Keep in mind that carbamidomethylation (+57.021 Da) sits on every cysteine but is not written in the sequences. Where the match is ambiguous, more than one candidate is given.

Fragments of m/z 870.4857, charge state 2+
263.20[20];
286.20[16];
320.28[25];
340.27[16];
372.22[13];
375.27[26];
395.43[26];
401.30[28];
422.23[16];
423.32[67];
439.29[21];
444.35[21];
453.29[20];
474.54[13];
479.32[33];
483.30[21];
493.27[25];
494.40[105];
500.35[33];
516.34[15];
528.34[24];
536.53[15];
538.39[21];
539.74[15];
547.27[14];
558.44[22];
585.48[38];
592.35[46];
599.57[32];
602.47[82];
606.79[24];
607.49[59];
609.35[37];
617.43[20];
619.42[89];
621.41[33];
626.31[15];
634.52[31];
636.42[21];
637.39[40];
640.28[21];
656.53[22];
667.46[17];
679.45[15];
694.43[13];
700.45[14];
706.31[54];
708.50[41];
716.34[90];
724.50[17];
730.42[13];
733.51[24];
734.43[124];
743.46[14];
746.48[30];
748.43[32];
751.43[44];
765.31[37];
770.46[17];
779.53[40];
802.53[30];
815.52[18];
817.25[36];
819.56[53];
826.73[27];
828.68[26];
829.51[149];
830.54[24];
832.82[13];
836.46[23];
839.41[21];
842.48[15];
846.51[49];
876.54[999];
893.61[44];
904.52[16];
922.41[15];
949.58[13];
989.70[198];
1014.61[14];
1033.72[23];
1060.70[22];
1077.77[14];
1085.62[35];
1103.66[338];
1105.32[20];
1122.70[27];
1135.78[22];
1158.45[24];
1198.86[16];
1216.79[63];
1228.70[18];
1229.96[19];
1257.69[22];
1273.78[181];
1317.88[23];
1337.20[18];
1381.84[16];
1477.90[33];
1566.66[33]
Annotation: 263.20: b2; 320.28: b3; 423.32: y3; 439.29: a4; 494.40: y4; 607.49: y5; 619.42: b6-H2O; 637.39: b6; 708.50: y6; 733.51: b7-H2O; 734.43: b7-NH3; 751.43: b7; 779.53: y7; 846.51: b8-H2O; 876.54: y8; 989.70: y9; 1085.62: y10-H2O; 1103.66: y10; 1216.79: y11; 1273.78: y12; 1317.88: b13; 1477.90: y14
Sequence: VYGFGLNLPATIATFR [firm]
Molecular formula: C83H126N20O21
Monoisotopic mass: 1738.9406 Da
Precursor error: +9.3 ppm
Backbone bonds with an ion: 12 of 15
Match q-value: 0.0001
Precursor neutral mass: 1738.957 Da

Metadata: Sample species: Leishmania donovani. The sample: strain: HU3; material: promastigote cells; time: mid-logarithmic growth phase; medium: RPMI with 10% fetal bovine serum and hemin. Proteins were proteolysed with trypsin. The peptides were measured on LTQ Orbitrap Velos. Fragment masses are of low resolution, good to about 0.5 m/z.